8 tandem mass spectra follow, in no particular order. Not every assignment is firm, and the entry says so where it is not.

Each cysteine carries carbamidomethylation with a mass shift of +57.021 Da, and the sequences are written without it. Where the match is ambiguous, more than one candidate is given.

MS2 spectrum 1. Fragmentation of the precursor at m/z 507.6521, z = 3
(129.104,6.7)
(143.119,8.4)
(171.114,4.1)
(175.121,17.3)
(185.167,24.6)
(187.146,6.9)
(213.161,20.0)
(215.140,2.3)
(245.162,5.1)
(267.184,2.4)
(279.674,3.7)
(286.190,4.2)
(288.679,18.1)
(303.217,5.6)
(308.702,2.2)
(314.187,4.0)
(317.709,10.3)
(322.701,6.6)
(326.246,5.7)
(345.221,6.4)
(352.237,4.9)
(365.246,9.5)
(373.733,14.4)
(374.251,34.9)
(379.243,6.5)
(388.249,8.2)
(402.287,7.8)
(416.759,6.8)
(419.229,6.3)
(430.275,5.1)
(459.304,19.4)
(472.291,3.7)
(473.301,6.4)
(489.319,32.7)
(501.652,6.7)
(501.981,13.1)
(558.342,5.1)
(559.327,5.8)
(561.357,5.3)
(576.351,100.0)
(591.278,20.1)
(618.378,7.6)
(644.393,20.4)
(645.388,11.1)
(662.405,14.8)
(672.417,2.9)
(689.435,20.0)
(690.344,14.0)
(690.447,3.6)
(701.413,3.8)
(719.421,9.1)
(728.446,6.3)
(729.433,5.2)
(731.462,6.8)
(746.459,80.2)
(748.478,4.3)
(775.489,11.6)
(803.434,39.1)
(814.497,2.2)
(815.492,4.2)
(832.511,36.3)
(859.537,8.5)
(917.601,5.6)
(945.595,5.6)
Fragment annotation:
y5	576.351
y7	746.459
b7	832.511
y4	489.319
b5-H2O	644.393
y6	689.435
y5(2+)	288.679
y1	175.121
b5	662.405
y7(2+)	373.733
precursor-NH3(3+)	501.981
b6	775.489
y8	859.537
int. IG-CO	143.119
b6(2+)	388.249
y3	402.287
int. LT-CO	187.146
b7(2+)	416.759
precursor-H2O(3+)	501.652
b5-H2O(2+)	322.701
b6-H2O(2+)	379.243
b8(2+)	473.301
y6(2+)	345.221
y7-H2O	728.446
y5-NH3	559.327
b8	945.595
y2	303.217
a8	917.601
b4	561.357
y7-NH3	729.433
y5-H2O	558.342
y4(2+)	245.162
y8(2+)	430.275
y2-NH3	286.190
b7-NH3	815.492
int. IG	171.114
y5-H2O(2+)	279.674
y4-NH3	472.291
int. LT	215.140
b7-H2O	814.497
Leading candidate: KRYLTIGLSSVKR
Confidence: 99%
Alternative assignments: none

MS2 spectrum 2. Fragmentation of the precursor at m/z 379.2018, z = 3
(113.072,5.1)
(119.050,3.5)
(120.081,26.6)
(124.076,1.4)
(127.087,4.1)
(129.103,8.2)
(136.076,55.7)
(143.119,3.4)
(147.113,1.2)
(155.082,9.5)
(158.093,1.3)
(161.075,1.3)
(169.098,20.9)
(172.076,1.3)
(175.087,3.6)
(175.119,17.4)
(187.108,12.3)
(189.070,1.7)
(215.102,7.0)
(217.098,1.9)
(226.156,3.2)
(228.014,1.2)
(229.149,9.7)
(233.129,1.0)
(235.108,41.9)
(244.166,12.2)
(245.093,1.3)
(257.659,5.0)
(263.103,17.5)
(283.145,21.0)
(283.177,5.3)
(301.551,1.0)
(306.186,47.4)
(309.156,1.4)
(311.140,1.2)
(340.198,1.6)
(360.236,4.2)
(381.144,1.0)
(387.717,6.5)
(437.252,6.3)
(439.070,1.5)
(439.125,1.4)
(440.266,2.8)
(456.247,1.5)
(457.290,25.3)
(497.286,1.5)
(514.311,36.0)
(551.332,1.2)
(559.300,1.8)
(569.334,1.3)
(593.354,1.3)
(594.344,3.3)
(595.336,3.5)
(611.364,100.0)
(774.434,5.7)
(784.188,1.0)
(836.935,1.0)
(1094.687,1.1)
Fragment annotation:
y6	611.364
Imm-Y	136.076
y6(2+)	306.186
int. DF-CO	235.108
y5	514.311
Imm-F	120.081
y4	457.290
int. FY-CO	283.145
int. DF	263.103
y1	175.119
a2	187.108
y4(2+)	229.149
int. PG	155.082
b2	215.102
y7(2+)	387.717
int. PGPGK	437.252
y7	774.434
int. PGK	283.177
y5(2+)	257.659
y3	360.236
int. PG-CO	127.087
y4-NH3	440.266
int. GPGK	340.198
y5-NH3	497.286
int. PGPG	309.156
y1-NH3	158.093
int. FY	311.140
Leading candidate: VDFYPGPGKR
Confidence: 99%
Alternative assignments: none

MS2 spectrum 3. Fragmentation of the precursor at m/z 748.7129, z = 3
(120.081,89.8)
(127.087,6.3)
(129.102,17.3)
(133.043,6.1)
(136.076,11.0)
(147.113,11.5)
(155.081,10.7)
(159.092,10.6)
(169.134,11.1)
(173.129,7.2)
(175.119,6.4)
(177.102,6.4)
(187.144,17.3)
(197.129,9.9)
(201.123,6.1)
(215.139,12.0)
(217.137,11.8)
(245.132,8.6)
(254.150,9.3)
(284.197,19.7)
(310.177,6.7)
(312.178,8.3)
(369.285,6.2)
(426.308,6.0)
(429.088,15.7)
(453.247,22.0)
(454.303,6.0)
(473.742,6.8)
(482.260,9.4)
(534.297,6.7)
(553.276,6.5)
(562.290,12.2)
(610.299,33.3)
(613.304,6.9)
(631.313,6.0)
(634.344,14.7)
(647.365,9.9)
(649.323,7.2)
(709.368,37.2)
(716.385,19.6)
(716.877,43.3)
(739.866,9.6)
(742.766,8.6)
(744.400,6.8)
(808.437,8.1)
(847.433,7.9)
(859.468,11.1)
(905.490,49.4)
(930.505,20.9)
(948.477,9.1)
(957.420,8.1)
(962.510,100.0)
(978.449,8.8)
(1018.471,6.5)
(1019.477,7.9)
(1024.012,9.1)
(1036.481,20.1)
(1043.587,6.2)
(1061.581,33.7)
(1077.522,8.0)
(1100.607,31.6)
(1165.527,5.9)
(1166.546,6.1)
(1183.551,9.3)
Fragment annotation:
y9	962.510
Imm-F	120.081
y8	905.490
y6	709.368
y10	1061.581
y5	610.299
y8(2+)	453.247
b10	1036.481
y1-H2O	129.102
a2	187.144
b5	562.290
b2	215.139
y1	147.113
Imm-Y	136.076
int. GP	155.081
Imm-W	159.092
b2-H2O	197.129
b11	1183.551
int. VGP	254.150
y7	808.437
b10-H2O iso1	1019.477
int. SL-CO	173.129
b6	649.323
b7-H2O	744.400
y2	310.177
a5	534.297
b10-H2O	1018.471
y4	553.276
int. GP-CO	127.087
Imm-C(cam)	133.043
int. SL	201.123
b6-H2O	631.313
Leading candidate: TLTM(+15.99)VSLGCGFVGPVVGGWYK
Confidence: 99%
Alternative assignments: none

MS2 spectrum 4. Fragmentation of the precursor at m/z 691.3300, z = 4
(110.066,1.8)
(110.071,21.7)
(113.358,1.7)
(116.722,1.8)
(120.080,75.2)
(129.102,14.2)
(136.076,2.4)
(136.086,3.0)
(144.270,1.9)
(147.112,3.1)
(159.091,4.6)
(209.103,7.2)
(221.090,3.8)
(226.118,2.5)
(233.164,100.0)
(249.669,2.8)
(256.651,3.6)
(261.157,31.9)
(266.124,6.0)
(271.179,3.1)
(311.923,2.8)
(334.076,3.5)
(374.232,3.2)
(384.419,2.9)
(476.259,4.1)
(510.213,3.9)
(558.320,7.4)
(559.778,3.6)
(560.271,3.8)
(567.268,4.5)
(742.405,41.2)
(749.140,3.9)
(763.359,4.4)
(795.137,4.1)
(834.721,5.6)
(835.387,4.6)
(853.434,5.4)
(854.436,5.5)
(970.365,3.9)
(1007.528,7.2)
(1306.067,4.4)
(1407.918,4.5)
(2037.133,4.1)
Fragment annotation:
a2	233.164
Imm-F	120.080
y7	742.405
b2	261.157
Imm-H	110.071
y1-H2O	129.102
y5	558.320
y9	1007.528
int. HQ	266.124
y8-NH3 iso1	854.436
y8-NH3	853.434
Imm-W	159.091
int. PLHQ	476.259
y3	374.232
y1	147.112
int. QP	226.118
Leading candidate: FIVDGWHEMDAENPLHQPSPSLNK with an M+1 precursor
Confidence: 60%
Alternative assignments: none

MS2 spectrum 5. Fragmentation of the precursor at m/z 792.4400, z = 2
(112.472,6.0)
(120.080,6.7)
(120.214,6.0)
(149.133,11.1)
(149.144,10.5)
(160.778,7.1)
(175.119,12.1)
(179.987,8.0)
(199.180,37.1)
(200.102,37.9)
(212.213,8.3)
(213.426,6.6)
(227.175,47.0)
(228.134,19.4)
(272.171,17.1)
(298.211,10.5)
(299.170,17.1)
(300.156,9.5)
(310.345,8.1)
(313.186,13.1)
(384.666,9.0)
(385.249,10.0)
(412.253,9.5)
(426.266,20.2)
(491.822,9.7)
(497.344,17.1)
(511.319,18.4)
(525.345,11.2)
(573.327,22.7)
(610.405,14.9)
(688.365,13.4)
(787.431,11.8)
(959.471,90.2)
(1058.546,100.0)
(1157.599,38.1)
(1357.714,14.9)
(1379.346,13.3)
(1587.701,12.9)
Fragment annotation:
y10	1058.546
y9	959.471
b2	227.175
y11	1157.599
int. AQ	200.102
a2	199.180
y5	573.327
b4	426.266
int. QV	228.134
a5	497.344
y2	272.171
int. AQV	299.170
y6	688.365
int. LAQ	313.186
y1	175.119
y7	787.431
b5	525.345
b3	298.211
y3	385.249
int. LAQV	412.253
Leading candidate: ILAQVVGDVDTSLPR with an M+1 precursor
Confidence: 90%
Alternative assignments: none

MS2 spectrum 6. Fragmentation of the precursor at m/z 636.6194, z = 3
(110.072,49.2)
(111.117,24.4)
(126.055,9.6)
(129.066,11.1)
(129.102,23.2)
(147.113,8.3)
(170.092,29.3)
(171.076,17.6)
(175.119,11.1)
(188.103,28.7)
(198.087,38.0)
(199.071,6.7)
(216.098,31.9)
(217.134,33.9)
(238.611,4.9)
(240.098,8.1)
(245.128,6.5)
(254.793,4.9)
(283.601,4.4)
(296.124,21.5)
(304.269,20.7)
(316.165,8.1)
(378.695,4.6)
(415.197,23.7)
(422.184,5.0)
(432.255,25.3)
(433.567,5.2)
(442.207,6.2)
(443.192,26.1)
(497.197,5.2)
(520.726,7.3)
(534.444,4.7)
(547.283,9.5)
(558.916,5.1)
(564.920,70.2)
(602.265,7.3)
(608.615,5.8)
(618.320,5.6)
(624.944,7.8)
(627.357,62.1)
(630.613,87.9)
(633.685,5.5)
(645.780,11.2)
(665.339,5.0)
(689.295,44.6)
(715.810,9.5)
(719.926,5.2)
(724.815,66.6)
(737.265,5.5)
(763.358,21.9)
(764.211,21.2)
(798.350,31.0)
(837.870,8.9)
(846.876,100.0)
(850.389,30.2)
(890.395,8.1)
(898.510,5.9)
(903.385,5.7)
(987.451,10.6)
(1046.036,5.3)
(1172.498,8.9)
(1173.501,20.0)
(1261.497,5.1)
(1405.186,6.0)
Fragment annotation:
y16(2+)	846.876
precursor-H2O(3+)	630.613
y16(3+)	564.920
y14(2+)	724.815
Imm-H	110.072
y13(2+)	689.295
b2-H2O	198.087
int. PF-CO	217.134
b2	216.098
y15(2+)	798.350
y8	850.389
a2	188.103
b4-NH3	443.192
y4	432.255
y7	763.358
b3-NH3	296.124
y12(2+)	645.780
y1	175.119
y9	987.451
y5	547.283
y14-H2O(2+)	715.810
y16-H2O(2+)	837.870
int. PFA	316.165
y17(2+)	890.395
b10-H2O(2+)	520.726
y11(2+)	602.265
b2-NH3	199.071
int. PF	245.128
b4-H2O	442.207
b9-H2O	903.385
Leading candidate: QSPFASSSEHSSEN(+0.98)GSLR
Confidence: 99%
Alternative assignments: none

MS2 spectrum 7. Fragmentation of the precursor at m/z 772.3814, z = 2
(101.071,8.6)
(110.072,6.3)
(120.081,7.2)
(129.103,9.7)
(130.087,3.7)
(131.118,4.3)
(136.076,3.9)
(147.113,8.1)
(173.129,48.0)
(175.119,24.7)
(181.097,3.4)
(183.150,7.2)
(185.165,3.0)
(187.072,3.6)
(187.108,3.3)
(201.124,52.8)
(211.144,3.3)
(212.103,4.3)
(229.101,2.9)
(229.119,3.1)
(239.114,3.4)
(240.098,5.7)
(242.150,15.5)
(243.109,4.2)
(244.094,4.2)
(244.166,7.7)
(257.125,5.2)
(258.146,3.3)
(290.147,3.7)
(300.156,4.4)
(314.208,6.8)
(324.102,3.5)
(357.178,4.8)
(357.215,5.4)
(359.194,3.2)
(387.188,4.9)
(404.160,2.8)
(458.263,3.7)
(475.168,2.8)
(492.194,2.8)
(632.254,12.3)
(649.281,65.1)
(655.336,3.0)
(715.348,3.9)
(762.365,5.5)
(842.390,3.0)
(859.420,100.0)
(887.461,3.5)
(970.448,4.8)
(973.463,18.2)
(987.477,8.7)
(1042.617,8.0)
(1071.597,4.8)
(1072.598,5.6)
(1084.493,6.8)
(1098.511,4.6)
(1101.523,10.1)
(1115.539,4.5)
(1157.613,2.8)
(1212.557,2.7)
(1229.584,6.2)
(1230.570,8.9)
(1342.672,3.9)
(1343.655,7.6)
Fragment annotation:
y7	859.420
y5	649.281
b2	201.124
a2	173.129
y1	175.119
y5-NH3	632.254
y10	1230.570
y8	987.477
Imm-Q	101.071
y11	1343.655
int. PI-CO	183.150
b3	314.208
y6	762.365
int. QQ	257.125
y8-NH3	970.448
int. LDQ	357.178
y9-NH3	1098.511
y9	1115.539
int. DQ	244.094
y2	290.147
int. PI	211.144
int. LD	229.119
y7-NH3	842.390
int. PM	229.101
int. PMMD	475.168
y3-NH3	404.160
y10-H2O	1212.557
Leading candidate: TVLDQQPIPMMDR
Confidence: 75%
Alternative assignments: TVLQ(+0.98)QNPIPMMDR 15%
Another sequence also explains some of the peaks.

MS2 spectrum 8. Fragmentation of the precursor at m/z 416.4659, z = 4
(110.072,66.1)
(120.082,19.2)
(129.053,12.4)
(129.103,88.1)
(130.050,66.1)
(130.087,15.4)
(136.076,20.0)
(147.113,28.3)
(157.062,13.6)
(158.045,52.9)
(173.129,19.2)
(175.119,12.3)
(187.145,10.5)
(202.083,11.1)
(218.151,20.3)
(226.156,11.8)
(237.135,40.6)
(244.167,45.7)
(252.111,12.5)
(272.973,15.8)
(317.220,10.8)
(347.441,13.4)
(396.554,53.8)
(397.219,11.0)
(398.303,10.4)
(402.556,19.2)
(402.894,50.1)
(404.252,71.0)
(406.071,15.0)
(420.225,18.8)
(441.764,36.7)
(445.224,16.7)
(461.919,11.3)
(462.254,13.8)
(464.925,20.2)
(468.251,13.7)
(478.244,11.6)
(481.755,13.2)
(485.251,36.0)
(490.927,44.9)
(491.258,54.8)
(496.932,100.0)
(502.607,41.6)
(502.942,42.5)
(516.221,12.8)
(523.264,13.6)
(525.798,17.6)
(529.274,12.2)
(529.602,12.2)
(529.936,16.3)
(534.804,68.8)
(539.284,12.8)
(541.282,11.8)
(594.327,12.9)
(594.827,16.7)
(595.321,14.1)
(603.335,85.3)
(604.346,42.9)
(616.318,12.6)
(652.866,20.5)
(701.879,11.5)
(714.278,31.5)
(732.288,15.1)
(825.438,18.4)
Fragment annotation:
y1-H2O	129.103
y9(2+)	603.335
y8(2+)	534.804
a1	130.050
Imm-H	110.072
b1	158.045
y2	244.167
y12(3+) iso1	502.942
y12(3+)	502.607
y7(2+)	441.764
y1	147.113
y10(2+)	652.866
y9(3+)	402.556
y8-H2O(2+)	525.798
y9-H2O(2+) iso1	594.827
y1-NH3	130.087
y9-H2O(2+)	594.327
y2-H2O	226.156
Leading candidate: (+42.01)-DNSVHWERPQKPK
Confidence: 99%
Alternative assignments: none

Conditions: Sample origin: Homo sapiens. Cleavage enzyme: trypsin. Fragmentation = HCD.